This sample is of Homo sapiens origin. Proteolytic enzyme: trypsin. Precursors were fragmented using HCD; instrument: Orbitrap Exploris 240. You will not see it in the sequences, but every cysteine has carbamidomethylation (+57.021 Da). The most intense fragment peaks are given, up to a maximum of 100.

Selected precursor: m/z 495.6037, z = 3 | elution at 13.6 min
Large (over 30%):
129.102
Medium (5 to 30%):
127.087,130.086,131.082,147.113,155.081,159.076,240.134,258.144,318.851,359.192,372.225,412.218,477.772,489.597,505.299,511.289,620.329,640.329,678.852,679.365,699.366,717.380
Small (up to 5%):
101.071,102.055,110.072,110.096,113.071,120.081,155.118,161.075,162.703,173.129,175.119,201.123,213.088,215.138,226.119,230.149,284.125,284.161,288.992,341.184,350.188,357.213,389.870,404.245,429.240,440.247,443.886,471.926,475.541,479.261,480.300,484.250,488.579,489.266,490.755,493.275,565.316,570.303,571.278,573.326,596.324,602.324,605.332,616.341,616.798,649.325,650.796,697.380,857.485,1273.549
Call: (+26.02)-AGEKVEKPDTKEK
Certainty: strong, 90%
Modified residues: an acetaldehyde adduct on the N-terminus
Monoisotopic mass: 1483.7882 Da
Mass error: +0.7 ppm
Intensity explained: 57%
Bond coverage: 11 of 12
Protein: Large ribosomal subunit protein eL6 (RPL6, Q02878)
Location: 2-14
Species: Homo sapiens
Precursor neutral mass: 1483.789 Da
Stretches of unproven order: A1-G2
Assignments:
- 102.055: imm E
- 127.087: a2
- 129.102: y1-H2O
- 130.086: y1-NH3
- 147.113: y1
- 155.081: b2
- 258.144: y2-H2O
- 284.125: b3
- 341.184: int KPD
- 350.188: y6-H2O 2+
- 357.213: int EKV
- 359.192: y6 2+
- 404.245: y3
- 412.218: b4
- 489.597: precursor-H2O 3+
- 490.755: b9 2+
- 493.275: b5-H2O
- 505.299: y4
- 511.289: b5
- 596.324: b11-H2O 2+
- 602.324: y5-H2O
- 605.332: b11 2+
- 620.329: y5
- 640.329: b6
- 699.366: y6-H2O
- 717.380: y6